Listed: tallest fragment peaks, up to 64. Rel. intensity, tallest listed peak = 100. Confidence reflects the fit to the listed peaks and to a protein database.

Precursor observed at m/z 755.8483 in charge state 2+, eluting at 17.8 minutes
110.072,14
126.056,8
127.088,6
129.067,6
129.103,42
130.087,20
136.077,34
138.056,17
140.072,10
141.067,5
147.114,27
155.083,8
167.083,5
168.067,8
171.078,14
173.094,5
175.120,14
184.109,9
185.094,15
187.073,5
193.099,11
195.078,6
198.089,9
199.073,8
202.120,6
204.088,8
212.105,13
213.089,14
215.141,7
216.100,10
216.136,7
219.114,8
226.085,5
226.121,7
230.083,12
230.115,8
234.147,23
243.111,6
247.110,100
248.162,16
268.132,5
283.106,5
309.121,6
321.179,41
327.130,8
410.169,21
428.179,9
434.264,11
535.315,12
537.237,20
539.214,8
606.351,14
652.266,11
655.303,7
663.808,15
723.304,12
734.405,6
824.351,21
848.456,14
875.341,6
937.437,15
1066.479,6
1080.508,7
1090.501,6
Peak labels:
* 147.114 = y1
* 248.162 = y2
* 537.237 = y4
* 652.266 = y5
* 723.304 = y6
* 824.351 = y7
* 937.437 = y8
* 1066.479 = y9
* 230.115 = b2
* 129.103 = y1-H2O
* 130.087 = y1-NH3
* 212.105 = b2-H2O
* 213.089 = b2-NH3
* 327.130 = b3-NH3
* 428.179 = b4-NH3
* 202.120 = a2
Hits:
- QTNTELTADC[+57.0215]ETK: high
Formula: C59H99N17O27S
Mass error: +13.5 ppm
Matched intensity: 29%
Bonds covered: 9 of 12
Precursor neutral mass: 1509.682 Da
Stretches of unproven order: Q1-T2, N3-T4, C10-E11

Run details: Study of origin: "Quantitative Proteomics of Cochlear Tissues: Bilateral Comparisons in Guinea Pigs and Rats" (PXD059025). Organisms in this study: Rattus norvegicus and Cavia porcellus. The sample: run type: fraction series; material: cochlea (whole tissue); health: healthy; extract: SDS-PAGE in-gel trypsin digest; fraction: gel slice 4. Proteins were cut into peptides with trypsin. The peptide ions were fragmented by HCD; the mass spectrometer was Q Exactive.